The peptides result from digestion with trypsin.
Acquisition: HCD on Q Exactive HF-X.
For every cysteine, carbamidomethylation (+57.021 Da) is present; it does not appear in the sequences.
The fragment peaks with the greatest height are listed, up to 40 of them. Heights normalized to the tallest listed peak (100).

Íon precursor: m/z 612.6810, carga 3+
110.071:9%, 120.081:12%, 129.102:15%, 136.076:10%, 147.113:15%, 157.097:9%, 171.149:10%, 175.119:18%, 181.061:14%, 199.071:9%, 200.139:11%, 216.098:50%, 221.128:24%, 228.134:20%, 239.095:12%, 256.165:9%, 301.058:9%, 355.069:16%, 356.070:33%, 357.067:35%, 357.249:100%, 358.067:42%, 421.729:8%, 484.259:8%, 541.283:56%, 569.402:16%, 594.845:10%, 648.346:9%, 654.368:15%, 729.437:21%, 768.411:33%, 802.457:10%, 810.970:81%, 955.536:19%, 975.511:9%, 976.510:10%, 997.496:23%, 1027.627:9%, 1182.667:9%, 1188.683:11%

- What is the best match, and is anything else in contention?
  SQYLRPPLINIGTHAR
Estimated confidence: 99%

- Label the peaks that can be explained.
  175.119 y1 | 484.259 y4 | 541.283 y5 | 654.368 y6 | 768.411 y7 | 1188.683 y11 | 594.845 y11(2+) | 729.437 y13(2+) | 810.970 y14(2+) | 216.098 b2 | 648.346 b5 | 421.729 b7(2+) | 955.536 b8 | 1182.667 b10 | 802.457 y14-NH3(2+) | 199.071 b2-NH3 | 200.139 internal IN-CO | 228.134 internal IN | 110.071 imm H | 136.076 imm Y

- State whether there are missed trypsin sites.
  None present.

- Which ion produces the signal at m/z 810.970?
  It is y14(2+) at m/z 810.970: the last 14 residues (YLRPPLINIGTHAR), charge 2+.

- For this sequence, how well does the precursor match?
  Expected m/z 612.6795; deviation +2.5 ppm.

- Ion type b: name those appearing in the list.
  b2, b5, b7, b8 and b10.